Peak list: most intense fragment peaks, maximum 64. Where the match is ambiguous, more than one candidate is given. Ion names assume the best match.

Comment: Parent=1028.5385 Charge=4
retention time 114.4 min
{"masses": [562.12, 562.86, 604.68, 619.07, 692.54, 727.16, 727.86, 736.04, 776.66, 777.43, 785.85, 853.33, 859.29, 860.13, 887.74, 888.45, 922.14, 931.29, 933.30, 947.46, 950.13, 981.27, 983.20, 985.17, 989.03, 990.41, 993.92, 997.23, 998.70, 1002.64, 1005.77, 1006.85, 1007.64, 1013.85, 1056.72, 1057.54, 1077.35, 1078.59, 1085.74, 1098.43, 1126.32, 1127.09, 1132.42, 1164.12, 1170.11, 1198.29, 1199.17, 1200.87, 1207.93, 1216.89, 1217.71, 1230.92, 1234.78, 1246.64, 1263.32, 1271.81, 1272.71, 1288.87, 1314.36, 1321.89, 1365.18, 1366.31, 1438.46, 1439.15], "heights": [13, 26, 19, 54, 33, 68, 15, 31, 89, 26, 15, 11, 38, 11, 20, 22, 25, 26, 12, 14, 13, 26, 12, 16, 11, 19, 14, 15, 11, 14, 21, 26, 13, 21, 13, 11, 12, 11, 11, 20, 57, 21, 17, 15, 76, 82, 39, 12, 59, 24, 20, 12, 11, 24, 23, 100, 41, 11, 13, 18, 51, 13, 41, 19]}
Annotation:
| m/z | ion |
|---|---|
| 1126.32 | y(16)^2+ |
| 1198.29 | y(18)^2+ +GS |
| 1271.81 | y(19)^2+ +F |
| 1438.46 | y(22)^2+ +FSV |
| 619.07 | b(10)^2+ |
| 692.54 | b(11)^2+ +F |
| 736.04 | b(12)^2+ +S |
| 887.74 | b(15)^2+ +VFG |
| 931.29 | b(16)^2+ +S |
| 1098.43 | b(27)^3+ |
| 1207.93 | b(30)^3+ +TNL |
| 922.14 | b(16)-18^2+ |
| 859.29 | b(20)^3+ or b(14)^2+ |
| 1170.11 | y(17)^2+ or b(29)^3+ |
| 1365.18 | y(21)^2+ or b(22)-18^2+ |
Rank 1: [+229.1629]-AVIGDHGDEIFSVFGSPFLK[+229.1629]DGASEEETNLS[+27.9949]K[+229.1629] (25%); [+229.1629]-AVIGDHGDEIFSVFGSPFLK[+229.1629]DGASEEET[+27.9949]NLSK[+229.1629] (5%); [+229.1629]-AVIGDHGDEIFSVFGSPFLK[+229.1629]DGAS[+27.9949]EEETNLSK[+229.1629] (5%)

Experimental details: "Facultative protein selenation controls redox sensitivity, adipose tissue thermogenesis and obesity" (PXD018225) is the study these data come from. The specimen is from Mus musculus. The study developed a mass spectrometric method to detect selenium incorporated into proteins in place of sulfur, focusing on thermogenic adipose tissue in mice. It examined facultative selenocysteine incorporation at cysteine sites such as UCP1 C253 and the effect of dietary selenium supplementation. Proteolytic enzyme: trypsin. Mass spectrometer LTQ Orbitrap Velos, fragmentation CID. Fragment m/z values are accurate only to about 0.5.